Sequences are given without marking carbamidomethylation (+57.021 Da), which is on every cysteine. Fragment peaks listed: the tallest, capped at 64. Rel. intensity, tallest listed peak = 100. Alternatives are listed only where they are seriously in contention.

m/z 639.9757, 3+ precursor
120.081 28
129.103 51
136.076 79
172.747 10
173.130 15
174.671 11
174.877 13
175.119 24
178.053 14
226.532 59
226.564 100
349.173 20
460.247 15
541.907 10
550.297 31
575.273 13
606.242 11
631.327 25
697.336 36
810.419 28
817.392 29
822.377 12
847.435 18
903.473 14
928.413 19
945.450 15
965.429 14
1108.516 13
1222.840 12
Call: HLDLAM(+15.99)IYQNQDEVGR (99%)
Formula: C81H128N24O28S | Cleavages seen: 8 of 15 | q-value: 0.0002 | Protein: NADP-dependent oxidoreductase domain-containing protein (FOMPIDRAFT_1022863, S8FMI1) | Precursor neutral mass: 1916.905 Da
Fragment annotation:
120.081 28 none
129.103 51 none
136.076 79 Y immonium
172.747 10 none
173.130 15 none
174.671 11 none
174.877 13 none
175.119 24 y1
178.053 14 none
226.532 59 none
226.564 100 none
349.173 20 b6^2
460.247 15 y4
541.907 10 none
550.297 31 b5
575.273 13 y5
606.242 11 none
631.327 25 none
697.336 36 b6
810.419 28 b7
817.392 29 y7
822.377 12 none
847.435 18 none
903.473 14 none
928.413 19 y8-NH3
945.450 15 y8
965.429 14 none
1108.516 13 y9
1222.840 12 none

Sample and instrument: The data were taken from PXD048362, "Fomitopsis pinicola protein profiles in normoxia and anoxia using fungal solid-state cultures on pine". Species of origin: Fomitopsis pinicola. Proteins run briefly into SDS-PAGE, excised as a single band, trypsin digested; peptides analysed by LC-MS/MS on an Orbitrap (Q-Exactive HF / Exploris 480). Enzyme: trypsin. Note that the instrument was Orbitrap Exploris 480.